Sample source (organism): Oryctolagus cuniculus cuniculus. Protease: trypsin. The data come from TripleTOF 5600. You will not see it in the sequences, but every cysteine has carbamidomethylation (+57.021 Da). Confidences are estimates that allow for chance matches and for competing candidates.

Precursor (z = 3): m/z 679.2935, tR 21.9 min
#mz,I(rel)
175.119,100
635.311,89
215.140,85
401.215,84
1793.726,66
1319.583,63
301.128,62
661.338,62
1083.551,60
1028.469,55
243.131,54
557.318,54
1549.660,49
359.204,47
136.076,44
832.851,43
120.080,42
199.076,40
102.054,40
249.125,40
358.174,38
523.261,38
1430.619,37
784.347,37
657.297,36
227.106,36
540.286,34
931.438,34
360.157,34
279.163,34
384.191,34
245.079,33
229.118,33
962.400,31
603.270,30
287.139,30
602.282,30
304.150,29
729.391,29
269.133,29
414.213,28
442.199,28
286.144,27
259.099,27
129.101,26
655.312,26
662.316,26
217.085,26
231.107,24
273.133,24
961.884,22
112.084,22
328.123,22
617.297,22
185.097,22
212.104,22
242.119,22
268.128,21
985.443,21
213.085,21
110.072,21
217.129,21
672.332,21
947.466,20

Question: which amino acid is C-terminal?
R, arginine.

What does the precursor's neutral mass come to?
2034.859 Da, found by subtracting 1.00728 from the m/z and multiplying the difference by 3.

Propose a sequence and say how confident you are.
LEEDTENCPFEDRPER - confident

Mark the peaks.
immonium E 102.054, immonium F 120.080, y1 175.119, a2 215.140, b2 243.131, internal ED 245.079, y4 2+ 279.163, y2-NH3 287.139, y3-NH3 384.191, y3 401.215, y8 2+ 523.261, y4-NH3 540.286, y4 557.318, y9 2+ 603.270, y5-NH3 655.312, y5 672.332, y6-NH3 784.347, y13 2+ 832.851, y7-NH3 931.438, y15 2+ 961.884, y8-NH3 1028.469, y10 1319.583, y11-H2O 1430.619, y12 1549.660, y14 1793.726

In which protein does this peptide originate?
Cystatin domain-containing protein (G1TMP2), residues 99 to 114.